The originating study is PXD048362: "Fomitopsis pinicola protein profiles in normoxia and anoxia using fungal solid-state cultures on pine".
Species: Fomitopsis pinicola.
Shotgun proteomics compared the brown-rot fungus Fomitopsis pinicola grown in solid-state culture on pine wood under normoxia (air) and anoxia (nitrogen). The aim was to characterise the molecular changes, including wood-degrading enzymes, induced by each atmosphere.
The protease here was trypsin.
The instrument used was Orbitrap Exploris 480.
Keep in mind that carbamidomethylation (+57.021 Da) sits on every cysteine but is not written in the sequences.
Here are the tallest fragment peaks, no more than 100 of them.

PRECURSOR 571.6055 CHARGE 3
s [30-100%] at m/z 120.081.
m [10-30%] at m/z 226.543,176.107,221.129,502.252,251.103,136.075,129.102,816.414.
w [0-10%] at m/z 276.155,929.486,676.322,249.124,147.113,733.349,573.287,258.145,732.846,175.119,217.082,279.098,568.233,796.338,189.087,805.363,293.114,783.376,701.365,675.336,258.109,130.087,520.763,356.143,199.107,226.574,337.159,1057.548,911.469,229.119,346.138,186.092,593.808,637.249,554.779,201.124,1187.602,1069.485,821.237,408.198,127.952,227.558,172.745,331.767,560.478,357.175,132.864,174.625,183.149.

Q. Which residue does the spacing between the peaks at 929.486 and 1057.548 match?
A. Observed 128.062, residue mass 128.059, matched to glutamine (Q).

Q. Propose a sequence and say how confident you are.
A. FTDYEQIDKAPEEK
Assignment confidence: near certain

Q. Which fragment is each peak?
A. 120.081: imm(F) | 221.129: a2 | 502.252: y4 | 251.103: internal DY-CO | 136.075: imm(Y) | 129.102: y1-H2O | 816.414: y7 | 276.155: y2 | 929.486: y8 | 249.124: b2 | 147.113: y1 | 733.349: y12^2 isotope | 573.287: y5 | 258.145: y2-H2O | 732.846: y12^2 | 217.082: internal TD | 279.098: internal DY | 189.087: internal TD-CO | 293.114: internal YE | 783.376: y13^2 | 675.336: y11^2 | 258.109: internal EQ | 130.087: y1-NH3 | 520.763: y9-NH3^2 | 356.143: internal PEE | 1057.548: y9 | 229.119: internal ID | 346.138: b3-H2O | 593.808: y10^2 | 201.124: internal ID-CO | 357.175: internal QID